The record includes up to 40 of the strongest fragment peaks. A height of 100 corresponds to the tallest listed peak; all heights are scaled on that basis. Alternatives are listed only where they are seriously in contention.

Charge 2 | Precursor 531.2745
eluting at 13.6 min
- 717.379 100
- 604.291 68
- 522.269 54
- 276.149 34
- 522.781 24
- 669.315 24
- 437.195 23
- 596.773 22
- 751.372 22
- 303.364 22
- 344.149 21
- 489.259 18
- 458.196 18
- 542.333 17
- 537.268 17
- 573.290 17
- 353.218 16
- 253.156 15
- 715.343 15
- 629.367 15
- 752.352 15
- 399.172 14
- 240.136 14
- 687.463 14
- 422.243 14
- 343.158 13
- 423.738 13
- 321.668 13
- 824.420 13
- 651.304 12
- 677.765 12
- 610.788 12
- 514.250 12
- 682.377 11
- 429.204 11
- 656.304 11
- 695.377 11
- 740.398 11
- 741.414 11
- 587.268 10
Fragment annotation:
- 343.158: internal LDN
- 489.259: y4
- 522.269: precursor-H2O 2+
- 573.290: b5
- 587.268: y5-NH3
- 604.291: y5
- 669.315: b6-H2O
- 717.379: y6
Proposed sequence: ESKLDNVEK (confidence 0.90)
PTMs: none
Molecular formula: C44H76N12O18
Monoisotopic mass: 1060.5401 Da
Mass error: -5.3 ppm
Intensity explained: 38%
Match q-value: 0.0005
Protein's organism: Schizosaccharomyces pombe
Observed mass: 1060.534 Da

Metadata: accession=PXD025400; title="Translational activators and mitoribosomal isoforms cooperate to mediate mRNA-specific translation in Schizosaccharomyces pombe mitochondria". The origin of the sample is Schizosaccharomyces pombe 927. Conditions of this sample: material: mitochondria; extract: anti-cMyc immunoprecipitate. Proteolysis: trypsin. Mass spectrometer: timsTOF Pro.